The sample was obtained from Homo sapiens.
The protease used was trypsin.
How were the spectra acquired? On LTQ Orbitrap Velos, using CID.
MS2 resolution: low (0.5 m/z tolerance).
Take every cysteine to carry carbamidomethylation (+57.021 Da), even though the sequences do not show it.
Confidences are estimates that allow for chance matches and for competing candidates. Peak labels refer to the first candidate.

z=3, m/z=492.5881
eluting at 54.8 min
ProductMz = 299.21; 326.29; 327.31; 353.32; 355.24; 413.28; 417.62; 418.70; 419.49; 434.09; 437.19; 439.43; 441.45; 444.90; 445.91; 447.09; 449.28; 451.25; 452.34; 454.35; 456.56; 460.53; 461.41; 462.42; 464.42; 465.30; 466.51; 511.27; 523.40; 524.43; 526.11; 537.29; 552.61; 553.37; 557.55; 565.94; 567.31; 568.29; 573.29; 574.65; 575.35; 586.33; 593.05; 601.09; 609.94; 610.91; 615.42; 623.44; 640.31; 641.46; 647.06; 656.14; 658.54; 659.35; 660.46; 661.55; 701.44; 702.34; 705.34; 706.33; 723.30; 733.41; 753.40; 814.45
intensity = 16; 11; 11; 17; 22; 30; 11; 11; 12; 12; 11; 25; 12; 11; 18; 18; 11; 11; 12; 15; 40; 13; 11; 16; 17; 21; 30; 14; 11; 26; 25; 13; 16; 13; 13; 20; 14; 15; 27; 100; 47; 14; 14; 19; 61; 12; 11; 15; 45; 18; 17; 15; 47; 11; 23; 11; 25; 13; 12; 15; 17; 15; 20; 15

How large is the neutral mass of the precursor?
It comes to 1474.742 Da, via (m/z − 1.00728) × 3.

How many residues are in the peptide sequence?
13 residues.

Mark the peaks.
y4 at 413.28; y8^2 at 445.91; b5 at 586.33; y11^2 at 609.94; y6 at 640.31; y6 isotope at 641.46; y12^2 at 658.54; b6 at 723.30; y7 at 753.40

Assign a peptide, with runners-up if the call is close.
1. CPNLTHLNLSGNK(+8), probability 99%

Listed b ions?
b5 and b6.

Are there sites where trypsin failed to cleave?
No site was missed.